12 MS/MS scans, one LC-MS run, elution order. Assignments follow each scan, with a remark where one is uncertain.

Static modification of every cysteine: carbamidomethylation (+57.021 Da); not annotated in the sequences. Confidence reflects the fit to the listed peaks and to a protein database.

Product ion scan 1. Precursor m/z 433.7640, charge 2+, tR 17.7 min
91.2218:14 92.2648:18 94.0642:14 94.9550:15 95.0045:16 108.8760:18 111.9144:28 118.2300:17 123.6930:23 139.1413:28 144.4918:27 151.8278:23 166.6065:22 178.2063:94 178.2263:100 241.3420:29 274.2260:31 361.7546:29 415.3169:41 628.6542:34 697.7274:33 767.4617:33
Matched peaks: nothing assigned
Top hit: no peptide assigned
Precursor neutral mass: 865.513 Da

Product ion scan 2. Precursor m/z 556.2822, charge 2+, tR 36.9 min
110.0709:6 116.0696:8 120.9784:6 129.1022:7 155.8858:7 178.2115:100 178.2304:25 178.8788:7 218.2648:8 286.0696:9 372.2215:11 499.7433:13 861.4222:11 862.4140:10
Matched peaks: y4 = 372.2215, y9 = 861.4222, y10 2+ = 499.7433, y1-H2O = 129.1022, imm H = 110.0709
Top hit: IHEATGMPAGK
Chance of being right: 0.90
Competing matches: none
Calculated monoisotopic mass: 1110.5492 Da; Intensity explained: 21%; From protein: Splicing factor 3A subunit 1 (SF3A1, Q15459); Location: 744-754; Precursor neutral mass: 1110.550 Da

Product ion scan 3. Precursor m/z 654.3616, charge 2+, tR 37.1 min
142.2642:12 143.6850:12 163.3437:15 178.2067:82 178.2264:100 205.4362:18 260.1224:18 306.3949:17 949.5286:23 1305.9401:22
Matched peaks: y8 = 949.5286, b3 = 260.1224
Top hit: STAVTTSSAK[+114.0429]IK
Chance of being right: 0.55
Competing matches: STAVTTSSAKIK[+114.0429], 0.05; other, 0.40
Too few site-determining ions to place the modification firmly.
Precursor neutral mass: 1306.709 Da

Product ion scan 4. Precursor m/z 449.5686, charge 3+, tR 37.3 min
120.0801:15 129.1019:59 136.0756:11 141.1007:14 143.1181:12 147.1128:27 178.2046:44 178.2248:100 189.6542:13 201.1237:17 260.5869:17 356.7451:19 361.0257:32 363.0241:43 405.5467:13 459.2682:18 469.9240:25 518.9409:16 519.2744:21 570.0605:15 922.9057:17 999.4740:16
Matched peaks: nothing assigned
Top hit: no confident match
Precursor neutral mass: 1345.684 Da

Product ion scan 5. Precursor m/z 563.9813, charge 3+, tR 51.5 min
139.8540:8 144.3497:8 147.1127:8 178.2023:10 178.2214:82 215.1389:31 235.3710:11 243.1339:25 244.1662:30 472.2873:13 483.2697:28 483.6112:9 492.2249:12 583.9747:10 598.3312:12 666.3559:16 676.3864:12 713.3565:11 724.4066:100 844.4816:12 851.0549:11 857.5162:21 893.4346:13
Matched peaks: nothing assigned
Top hit: not identified
Precursor neutral mass: 1688.922 Da

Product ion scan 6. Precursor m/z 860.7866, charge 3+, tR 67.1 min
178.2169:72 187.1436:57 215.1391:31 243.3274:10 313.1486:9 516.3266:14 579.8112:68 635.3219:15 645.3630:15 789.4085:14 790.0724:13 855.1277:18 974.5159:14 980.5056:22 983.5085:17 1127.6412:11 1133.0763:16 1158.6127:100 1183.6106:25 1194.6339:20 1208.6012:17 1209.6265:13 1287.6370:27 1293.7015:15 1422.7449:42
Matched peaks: nothing assigned
Top hit: none found
Precursor neutral mass: 2579.338 Da

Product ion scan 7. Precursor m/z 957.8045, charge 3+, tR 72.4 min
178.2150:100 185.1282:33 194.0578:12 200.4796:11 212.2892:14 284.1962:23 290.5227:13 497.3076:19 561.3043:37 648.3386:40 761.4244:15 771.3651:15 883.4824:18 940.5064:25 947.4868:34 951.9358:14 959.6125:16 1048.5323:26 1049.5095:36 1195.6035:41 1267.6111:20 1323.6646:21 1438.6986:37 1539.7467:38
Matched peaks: nothing assigned
Top hit: no confident match
Precursor neutral mass: 2870.392 Da

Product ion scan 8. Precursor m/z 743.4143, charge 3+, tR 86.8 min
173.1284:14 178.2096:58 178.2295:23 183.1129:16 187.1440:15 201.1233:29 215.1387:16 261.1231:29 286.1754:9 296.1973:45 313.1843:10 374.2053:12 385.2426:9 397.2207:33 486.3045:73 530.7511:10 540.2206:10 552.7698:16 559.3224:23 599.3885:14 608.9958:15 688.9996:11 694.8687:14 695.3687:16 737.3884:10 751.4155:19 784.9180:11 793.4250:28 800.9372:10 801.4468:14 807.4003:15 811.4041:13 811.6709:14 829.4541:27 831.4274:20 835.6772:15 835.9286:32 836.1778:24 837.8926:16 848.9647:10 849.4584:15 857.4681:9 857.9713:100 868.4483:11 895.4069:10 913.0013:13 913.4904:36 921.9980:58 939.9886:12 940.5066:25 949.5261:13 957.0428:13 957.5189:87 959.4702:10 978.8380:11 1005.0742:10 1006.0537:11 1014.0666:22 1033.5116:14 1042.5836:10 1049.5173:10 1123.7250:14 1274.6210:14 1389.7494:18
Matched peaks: nothing assigned
Top hit: no confident match
Precursor neutral mass: 2227.221 Da

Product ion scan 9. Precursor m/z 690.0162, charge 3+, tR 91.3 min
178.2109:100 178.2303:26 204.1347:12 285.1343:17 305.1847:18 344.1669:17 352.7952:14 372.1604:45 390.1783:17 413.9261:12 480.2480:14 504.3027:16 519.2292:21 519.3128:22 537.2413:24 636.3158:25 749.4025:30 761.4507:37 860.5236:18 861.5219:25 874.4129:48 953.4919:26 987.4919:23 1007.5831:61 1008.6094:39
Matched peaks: nothing assigned
Top hit: none found
Precursor neutral mass: 2067.027 Da

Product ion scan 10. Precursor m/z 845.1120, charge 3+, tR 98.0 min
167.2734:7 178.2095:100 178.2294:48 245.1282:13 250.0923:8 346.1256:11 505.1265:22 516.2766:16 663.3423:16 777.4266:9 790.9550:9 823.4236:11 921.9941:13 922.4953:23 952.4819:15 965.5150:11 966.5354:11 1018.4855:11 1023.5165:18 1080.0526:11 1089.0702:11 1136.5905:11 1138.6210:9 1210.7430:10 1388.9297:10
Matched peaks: nothing assigned
Top hit: unidentified
Precursor neutral mass: 2532.314 Da

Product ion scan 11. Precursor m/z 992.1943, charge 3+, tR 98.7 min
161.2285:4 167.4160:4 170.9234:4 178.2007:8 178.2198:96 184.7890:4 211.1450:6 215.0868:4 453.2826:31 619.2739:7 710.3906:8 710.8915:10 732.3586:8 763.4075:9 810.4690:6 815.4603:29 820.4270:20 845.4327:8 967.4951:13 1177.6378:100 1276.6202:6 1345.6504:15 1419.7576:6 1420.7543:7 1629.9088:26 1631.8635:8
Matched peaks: nothing assigned
Top hit: unassigned
Precursor neutral mass: 2973.561 Da

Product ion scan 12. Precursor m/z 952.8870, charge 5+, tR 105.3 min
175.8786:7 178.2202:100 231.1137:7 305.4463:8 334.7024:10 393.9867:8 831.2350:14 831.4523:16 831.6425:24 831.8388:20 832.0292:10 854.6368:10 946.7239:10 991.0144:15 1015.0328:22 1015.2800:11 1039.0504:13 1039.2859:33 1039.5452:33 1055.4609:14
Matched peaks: nothing assigned
Top hit: none found
Precursor neutral mass: 4759.399 Da

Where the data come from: Taxon: Homo sapiens. Experimental condition: strain: HEK293T; material: cells; genotype: mysterin wild type overexpression; extract: K-ε-GG ubiquitin remnant peptide enrichment. The proteins were cleaved with trypsin. Instrument: Orbitrap Fusion Lumos, HCD.